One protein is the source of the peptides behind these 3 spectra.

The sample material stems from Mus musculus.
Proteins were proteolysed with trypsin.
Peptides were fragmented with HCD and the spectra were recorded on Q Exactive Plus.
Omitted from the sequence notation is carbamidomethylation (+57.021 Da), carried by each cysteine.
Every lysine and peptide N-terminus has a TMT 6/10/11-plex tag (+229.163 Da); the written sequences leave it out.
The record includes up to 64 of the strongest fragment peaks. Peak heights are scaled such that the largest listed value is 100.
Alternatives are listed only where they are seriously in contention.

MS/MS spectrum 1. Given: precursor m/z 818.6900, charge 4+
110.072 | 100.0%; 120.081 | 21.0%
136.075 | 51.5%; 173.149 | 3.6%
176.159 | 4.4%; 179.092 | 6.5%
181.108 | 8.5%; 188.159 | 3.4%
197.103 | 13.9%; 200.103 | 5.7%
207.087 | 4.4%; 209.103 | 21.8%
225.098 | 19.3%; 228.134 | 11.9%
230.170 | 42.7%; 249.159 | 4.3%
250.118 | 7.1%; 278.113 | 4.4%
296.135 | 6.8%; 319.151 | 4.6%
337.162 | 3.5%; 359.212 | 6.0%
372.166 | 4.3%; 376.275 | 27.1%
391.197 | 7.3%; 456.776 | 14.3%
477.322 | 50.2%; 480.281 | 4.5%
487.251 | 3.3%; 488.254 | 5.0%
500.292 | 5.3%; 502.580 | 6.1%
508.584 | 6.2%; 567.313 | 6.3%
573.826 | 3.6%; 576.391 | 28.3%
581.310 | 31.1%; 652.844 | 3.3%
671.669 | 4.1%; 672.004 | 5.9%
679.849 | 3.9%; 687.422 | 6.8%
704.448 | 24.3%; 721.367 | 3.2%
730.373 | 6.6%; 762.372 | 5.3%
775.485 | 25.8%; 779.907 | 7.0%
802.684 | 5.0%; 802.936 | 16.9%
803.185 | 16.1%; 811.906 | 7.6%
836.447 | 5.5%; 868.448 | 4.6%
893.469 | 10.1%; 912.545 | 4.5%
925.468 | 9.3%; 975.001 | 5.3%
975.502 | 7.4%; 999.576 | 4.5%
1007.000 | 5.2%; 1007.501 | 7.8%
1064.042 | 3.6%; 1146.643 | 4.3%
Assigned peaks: 376.275 [y1], 477.322 [y2], 576.391 [y3], 704.448 [y4], 775.485 [y5], 912.545 [y6], 456.776 [y6²⁺], 999.576 [y7], 500.292 [y7²⁺], 1146.643 [y8], 573.826 [y8²⁺], 359.212 [b1], 488.254 [b2], 480.281 [b4²⁺], 581.310 [b6²⁺], 762.372 [b9²⁺], 811.906 [b10²⁺], 868.448 [b11²⁺], 925.468 [b12²⁺], 1007.000 [b13²⁺], 687.422 [y4-NH3], 802.684 [parent-CH4SO⁴⁺], 181.108 [internal-HA-CO], 197.103 [internal-SH-CO], 200.103 [internal-AQ], 207.087 [internal-SH-H2O], 209.103 [internal-HA], 225.098 [internal-SH], 228.134 [internal-LN], 250.118 [internal-NY-CO], 278.113 [internal-NY], 296.135 [internal-SHA], 337.162 [internal-HAQ], 372.166 [internal-FSH], 391.197 [internal-LNY], 110.072 [imm. H], 120.081 [imm. F], 136.075 [imm. Y], 230.170 [intact tag], 802.936 [parent-CH4SO⁴⁺ M+1], 803.185 [parent-CH4SO⁴⁺ M+2], 1007.501 [b13²⁺ M+1]
Putative peptide: EENKSDM[+15.9949]NTVLNYIFSHAQVTK (probable, 90%)

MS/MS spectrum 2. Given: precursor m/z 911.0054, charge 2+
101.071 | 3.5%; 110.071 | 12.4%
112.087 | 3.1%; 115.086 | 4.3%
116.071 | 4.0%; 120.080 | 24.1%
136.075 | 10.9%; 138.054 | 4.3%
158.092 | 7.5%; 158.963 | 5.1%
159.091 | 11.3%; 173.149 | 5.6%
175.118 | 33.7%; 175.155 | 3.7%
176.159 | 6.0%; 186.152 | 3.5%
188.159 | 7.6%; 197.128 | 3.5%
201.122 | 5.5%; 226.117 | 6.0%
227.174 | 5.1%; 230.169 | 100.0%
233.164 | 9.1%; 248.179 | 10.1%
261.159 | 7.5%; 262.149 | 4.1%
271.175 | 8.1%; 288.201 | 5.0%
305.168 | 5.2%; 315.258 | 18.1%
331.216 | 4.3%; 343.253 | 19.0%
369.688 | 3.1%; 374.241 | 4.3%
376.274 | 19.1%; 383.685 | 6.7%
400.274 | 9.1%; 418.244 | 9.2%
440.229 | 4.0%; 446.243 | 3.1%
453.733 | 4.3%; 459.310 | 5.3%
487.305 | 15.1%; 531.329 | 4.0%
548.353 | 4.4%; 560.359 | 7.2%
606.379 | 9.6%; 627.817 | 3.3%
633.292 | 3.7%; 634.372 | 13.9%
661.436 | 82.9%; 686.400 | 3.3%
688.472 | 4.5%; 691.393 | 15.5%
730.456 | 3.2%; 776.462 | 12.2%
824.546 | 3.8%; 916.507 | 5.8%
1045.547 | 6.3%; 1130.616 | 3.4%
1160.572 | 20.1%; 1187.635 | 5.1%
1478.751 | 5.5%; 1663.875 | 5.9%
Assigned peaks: 175.118 [y1], 288.201 [y2], 548.353 [y4], 661.436 [y5], 776.462 [y6], 1130.616 [y9], 1187.635 [y10], 1478.751 [y13], 343.253 [b1], 400.274 [b2], 487.305 [b3], 634.372 [b4], 691.393 [b5], 916.507 [b7], 1045.547 [b8], 1160.572 [b9], 158.092 [y1-NH3], 271.175 [y2-NH3], 418.244 [y3-NH3], 531.329 [y4-NH3], 315.258 [a1], 459.310 [a3], 606.379 [a4], 226.117 [internal-PQ], 227.174 [internal-LL], 233.164 [internal-LF-CO], 261.159 [internal-LF], 374.241 [internal-LLF], 101.071 [imm. Q], 112.087 [imm. R-NH3], 120.080 [imm. F], 230.169 [intact tag]
Putative peptide: IGSFGPQEDLLFLR (secure, 99%)

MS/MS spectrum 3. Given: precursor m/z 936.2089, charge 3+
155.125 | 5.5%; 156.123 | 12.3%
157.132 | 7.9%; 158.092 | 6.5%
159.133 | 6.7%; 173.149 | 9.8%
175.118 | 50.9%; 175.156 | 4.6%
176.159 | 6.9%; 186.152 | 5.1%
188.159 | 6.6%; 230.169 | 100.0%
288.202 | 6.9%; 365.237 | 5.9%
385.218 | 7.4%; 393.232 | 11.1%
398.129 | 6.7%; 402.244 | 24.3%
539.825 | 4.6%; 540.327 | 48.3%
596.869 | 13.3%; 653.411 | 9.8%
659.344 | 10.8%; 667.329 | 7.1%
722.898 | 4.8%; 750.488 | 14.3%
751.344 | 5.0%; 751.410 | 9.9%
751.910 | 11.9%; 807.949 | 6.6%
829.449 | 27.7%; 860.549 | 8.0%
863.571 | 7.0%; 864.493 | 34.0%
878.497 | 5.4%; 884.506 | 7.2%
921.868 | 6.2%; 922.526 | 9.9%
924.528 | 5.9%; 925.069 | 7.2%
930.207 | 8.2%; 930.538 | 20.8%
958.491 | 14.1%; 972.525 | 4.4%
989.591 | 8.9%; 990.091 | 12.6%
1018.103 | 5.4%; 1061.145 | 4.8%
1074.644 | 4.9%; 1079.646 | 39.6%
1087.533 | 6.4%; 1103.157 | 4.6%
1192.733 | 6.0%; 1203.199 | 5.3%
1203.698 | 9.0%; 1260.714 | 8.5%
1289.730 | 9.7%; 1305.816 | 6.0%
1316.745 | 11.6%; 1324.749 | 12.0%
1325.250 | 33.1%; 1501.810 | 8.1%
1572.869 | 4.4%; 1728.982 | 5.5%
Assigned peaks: 175.118 [y1], 288.202 [y2], 402.244 [y3], 659.344 [y6], 829.449 [y8], 958.491 [y9], 1087.533 [y10], 722.898 [y11²⁺], 1501.810 [y12], 751.410 [y12²⁺], 807.949 [y13²⁺], 864.493 [y14²⁺], 972.525 [y16²⁺], 393.232 [b1], 750.488 [b2], 863.571 [b3], 1079.646 [b5], 540.327 [b5²⁺], 1192.733 [b6], 596.869 [b6²⁺], 1305.816 [b7], 653.411 [b7²⁺], 860.549 [b9²⁺], 925.069 [b10²⁺], 989.591 [b11²⁺], 1018.103 [b12²⁺], 1074.644 [b13²⁺], 1103.157 [b14²⁺], 1203.199 [b16²⁺], 1316.745 [b18²⁺], 158.092 [y1-NH3], 385.218 [y3-NH3], 365.237 [a1], 930.207 [parent-H2O³⁺], 930.538 [parent-NH3³⁺], 230.169 [intact tag], 751.910 [y12²⁺ M+1], 990.091 [b11²⁺ M+1], 1203.698 [b16²⁺ M+1]
Putative peptide: YKITDIIGKEEGLGAENLR (secure, 99%)

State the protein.
Acetyl-CoA carboxylase 1 (Acaca, Q5SWU9).